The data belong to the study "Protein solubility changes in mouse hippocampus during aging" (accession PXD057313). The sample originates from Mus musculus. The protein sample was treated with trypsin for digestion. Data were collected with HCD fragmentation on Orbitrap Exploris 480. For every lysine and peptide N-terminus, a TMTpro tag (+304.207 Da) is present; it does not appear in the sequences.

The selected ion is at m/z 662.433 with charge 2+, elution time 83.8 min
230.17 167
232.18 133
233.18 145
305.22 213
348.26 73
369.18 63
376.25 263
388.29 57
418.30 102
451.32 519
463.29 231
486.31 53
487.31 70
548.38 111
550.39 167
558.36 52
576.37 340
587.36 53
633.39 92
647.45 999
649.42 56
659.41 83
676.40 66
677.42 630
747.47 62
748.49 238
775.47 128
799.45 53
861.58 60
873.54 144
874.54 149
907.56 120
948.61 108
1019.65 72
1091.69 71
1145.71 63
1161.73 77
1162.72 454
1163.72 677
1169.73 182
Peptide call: ASLTPVK, 99%
Molecular formula: C48[13C]14H108N10[15N]4O16; Theoretical neutral mass: 1322.8419 Da; Matched intensity: 60%; Bond coverage: 6 of 6; Neutral mass: 1322.851 Da; Stretches of unproven order: none
Identified fragments: y1+ 451.32, y2+ 550.39, y3+ 647.45, y4+ 748.49, y5+ 861.58, y6+ 948.61, b1+ 376.25, b2+ 463.29, b3+ 576.37, b4+ 677.42, b6+ 873.54, b3-H2O+ 558.36, b4-H2O+ 659.41, a1+ 348.26, a3+ 548.38, a4+ 649.42, intact tag 305.22, b6+ isotope 874.54